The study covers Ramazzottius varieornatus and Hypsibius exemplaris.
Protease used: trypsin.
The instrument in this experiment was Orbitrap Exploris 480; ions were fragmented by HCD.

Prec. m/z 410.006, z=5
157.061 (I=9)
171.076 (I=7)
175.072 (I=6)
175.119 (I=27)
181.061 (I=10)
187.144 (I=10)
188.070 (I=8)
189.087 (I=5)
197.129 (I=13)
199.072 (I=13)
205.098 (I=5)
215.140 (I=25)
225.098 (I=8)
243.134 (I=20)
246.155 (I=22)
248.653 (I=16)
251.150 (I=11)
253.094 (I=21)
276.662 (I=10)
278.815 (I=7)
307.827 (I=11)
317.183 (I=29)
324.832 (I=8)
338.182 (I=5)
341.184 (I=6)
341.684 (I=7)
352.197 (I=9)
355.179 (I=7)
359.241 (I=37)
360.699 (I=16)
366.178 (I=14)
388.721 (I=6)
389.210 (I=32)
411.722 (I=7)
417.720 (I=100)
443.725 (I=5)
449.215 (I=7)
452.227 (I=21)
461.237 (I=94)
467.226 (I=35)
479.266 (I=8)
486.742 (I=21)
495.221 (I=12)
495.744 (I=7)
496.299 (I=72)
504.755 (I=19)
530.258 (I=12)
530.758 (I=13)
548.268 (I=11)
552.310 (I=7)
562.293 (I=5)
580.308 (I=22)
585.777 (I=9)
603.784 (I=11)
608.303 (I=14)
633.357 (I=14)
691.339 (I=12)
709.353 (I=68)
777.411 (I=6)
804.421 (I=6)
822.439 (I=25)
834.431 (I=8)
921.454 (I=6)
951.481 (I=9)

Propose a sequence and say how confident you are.
TLHDIELESSSGGSHHLAR
Probability: 99%

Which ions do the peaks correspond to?
175.119 → y1
246.155 → y2
359.241 → y3
496.299 → y4
248.653 → y4^2+
633.357 → y5
317.183 → y5^2+
360.699 → y6^2+
777.411 → y7
389.210 → y7^2+
834.431 → y8
417.720 → y8^2+
278.815 → y8^3+
461.237 → y9^2+
307.827 → y9^3+
504.755 → y10^2+
548.268 → y11^2+
215.140 → b2
352.197 → b3
467.226 → b4
580.308 → b5
709.353 → b6
355.179 → b6^2+
822.439 → b7
411.722 → b7^2+
951.481 → b8
452.227 → y9-H2O^2+
495.744 → y10-H2O^2+
603.784 → y12-H2O^2+
197.129 → b2-H2O
449.215 → b4-H2O
562.293 → b5-H2O
691.339 → b6-H2O
804.421 → b7-H2O
187.144 → a2
552.310 → a5
157.061 → int SS-H2O
175.072 → int SS
225.098 → int SH
243.134 → int IE
251.150 → int LH
253.094 → int HD
366.178 → int LHD
479.266 → int LHDI
495.221 → int HDIE

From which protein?
CAHS15 (RvY_16825-1, A0A1D1W0X5, Ramazzottius varieornatus), residues 232 to 250.